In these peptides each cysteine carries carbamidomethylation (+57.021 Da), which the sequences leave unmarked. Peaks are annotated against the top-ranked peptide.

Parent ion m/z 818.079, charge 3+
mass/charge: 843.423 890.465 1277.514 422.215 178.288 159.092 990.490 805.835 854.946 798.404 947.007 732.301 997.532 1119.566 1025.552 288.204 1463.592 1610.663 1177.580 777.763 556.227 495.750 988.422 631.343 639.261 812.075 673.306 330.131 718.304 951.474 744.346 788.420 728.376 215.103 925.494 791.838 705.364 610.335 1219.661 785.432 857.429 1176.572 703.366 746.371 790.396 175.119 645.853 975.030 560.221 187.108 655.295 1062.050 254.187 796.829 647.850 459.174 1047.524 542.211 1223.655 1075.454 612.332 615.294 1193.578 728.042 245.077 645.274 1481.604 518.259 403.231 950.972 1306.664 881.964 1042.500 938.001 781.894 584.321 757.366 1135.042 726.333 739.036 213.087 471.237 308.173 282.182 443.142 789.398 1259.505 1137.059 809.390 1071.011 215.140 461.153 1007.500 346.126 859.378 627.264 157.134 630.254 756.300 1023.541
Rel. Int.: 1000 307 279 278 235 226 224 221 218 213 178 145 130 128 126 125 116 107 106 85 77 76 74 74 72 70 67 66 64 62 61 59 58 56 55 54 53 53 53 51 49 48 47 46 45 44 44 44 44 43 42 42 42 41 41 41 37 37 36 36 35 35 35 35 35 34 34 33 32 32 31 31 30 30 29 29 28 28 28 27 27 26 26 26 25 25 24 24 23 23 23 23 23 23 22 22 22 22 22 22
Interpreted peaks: 785.432 -> y7, 1023.541 -> y9, 1219.661 -> y11, 610.335 -> y11 2+, 645.853 -> y12 2+, 703.366 -> y13 2+, 798.404 -> y14 2+, 854.946 -> y15 2+, 890.465 -> y16 2+, 947.007 -> y17 2+, 997.532 -> y18 2+, 1062.050 -> y19 2+, 1119.566 -> y20 2+, 215.103 -> b2, 330.131 -> b3, 459.174 -> b4, 560.221 -> b5, 673.306 -> b6, 744.346 -> b7, 857.429 -> b8, 789.398 -> y14-H2O 2+, 938.001 -> y17-H2O 2+, 542.211 -> b5-H2O, 655.295 -> b6-H2O, 726.333 -> b7-H2O, 187.108 -> a2, 812.075 -> prec-H2O 3+, 282.182 -> internal PAL, 346.126 -> internal DET, 461.153 -> internal DDET, 471.237 -> internal LNWG, 159.092 -> immonium W
Call: VDDETLALW[+3.9949]DAPVHTPALNWGK
Confidence in the match: 85%
Close rivals: none close
Mods: oxidation to kynurenine on W9
Elemental formula: C111H166N28O35
Theoretical neutral mass: 2451.2070 Da
Intensity explained: 32%
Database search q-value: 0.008
Source protein: PEP-dependent dihydroxyacetone kinase, dihydroxyacetone-binding subunit DhaK (dhaK, P76015)
Residues: 335-356
Protein's organism: Escherichia coli

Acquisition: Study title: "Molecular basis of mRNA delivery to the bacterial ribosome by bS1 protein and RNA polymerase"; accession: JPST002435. The sample material stems from Escherichia coli. Protein cleavage by trypsin. The instrument in this experiment was Orbitrap Fusion Lumos; ions were fragmented by HCD.